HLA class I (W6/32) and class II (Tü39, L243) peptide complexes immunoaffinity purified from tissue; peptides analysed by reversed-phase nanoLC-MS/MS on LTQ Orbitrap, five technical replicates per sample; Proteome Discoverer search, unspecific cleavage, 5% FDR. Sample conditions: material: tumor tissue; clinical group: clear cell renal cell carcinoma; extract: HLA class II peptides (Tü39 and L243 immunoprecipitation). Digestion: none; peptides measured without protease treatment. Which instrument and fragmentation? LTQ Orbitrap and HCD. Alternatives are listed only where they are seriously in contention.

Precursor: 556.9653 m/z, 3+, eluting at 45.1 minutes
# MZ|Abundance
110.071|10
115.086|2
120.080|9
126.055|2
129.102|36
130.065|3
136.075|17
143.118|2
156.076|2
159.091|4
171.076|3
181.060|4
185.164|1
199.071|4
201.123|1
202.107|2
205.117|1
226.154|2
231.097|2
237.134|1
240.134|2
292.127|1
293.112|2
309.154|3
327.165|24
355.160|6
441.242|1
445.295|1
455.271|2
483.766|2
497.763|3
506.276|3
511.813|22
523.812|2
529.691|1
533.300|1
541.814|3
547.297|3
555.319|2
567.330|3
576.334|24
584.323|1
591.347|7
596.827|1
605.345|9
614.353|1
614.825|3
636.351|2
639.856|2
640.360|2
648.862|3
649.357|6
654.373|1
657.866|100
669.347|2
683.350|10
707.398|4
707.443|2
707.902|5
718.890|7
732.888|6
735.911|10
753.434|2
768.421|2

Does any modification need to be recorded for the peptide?
Modified: yes (cyclisation to pyroglutamate on the N-terminus).

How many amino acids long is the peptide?
A total of 15 residues.

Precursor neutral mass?
Evaluating 3 × (m/z − 1.00728) gives 1667.874 Da.

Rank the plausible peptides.
[Gln->pyro-Glu]-QSGVYELRVGRHVVS
Estimated confidence: 99%

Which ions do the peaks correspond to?
657.866 y11^2, 327.165 a4, 576.334 y10^2, 511.813 y9^2, 136.075 immonium Y, 110.071 immonium H, 735.911 y13^2, 683.350 b12^2, 732.888 b13^2, 355.160 b4, 649.357 y11-NH3^2, 707.902 y12^2 13C, 181.060 b2-H2O, 199.071 b2, 707.398 y12^2, 648.862 y11-H2O^2, 567.330 y10-H2O^2, 171.076 a2, 614.825 b11^2, 455.271 y8^2, 753.434 y7, 293.112 int(YE), 636.351 y6-H2O, 205.117 y2, 441.242 y4, 237.134 int(HV)